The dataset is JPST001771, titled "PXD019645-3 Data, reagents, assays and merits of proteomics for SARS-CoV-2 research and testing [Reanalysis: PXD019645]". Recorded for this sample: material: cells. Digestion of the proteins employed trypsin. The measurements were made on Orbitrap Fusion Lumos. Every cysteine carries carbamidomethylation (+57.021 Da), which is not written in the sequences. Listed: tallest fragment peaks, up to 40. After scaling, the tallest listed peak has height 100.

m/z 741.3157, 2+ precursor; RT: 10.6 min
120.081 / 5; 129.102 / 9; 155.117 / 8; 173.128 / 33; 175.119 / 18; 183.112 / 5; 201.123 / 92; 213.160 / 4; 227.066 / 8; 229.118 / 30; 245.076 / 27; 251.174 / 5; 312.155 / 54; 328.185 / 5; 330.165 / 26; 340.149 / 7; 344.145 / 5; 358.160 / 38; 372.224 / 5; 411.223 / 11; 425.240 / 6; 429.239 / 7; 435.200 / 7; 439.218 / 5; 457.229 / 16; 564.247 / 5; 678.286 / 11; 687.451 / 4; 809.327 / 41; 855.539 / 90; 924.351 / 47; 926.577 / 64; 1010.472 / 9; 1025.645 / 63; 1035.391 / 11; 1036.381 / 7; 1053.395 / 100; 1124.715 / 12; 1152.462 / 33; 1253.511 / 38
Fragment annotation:
mz,ion
175.119,y1
201.123,a2
227.066,internal-ED-18
229.118,b2
245.076,internal-ED
312.155,b3-18
330.165,b3
344.145,internal-VED
411.223,b4-18
435.200,y3
564.247,y4
678.286,y5
809.327,y6
924.351,y7
1035.391,y8-18
1053.395,y8
1152.462,y9
1253.511,y10
Proposed peptides: {"DITVEDMNEMER": "99%"}
PTMs: none
Elemental formula: C58H96N16O25S2
Calculated mass: 1480.6174 Da
Precursor mass error: -0.4 ppm
Share of listed intensity explained: 58%
Bond coverage: 9 of 11
Neutral mass: 1480.617 Da
Residues the ladder does not order: D1-I2, M10-E11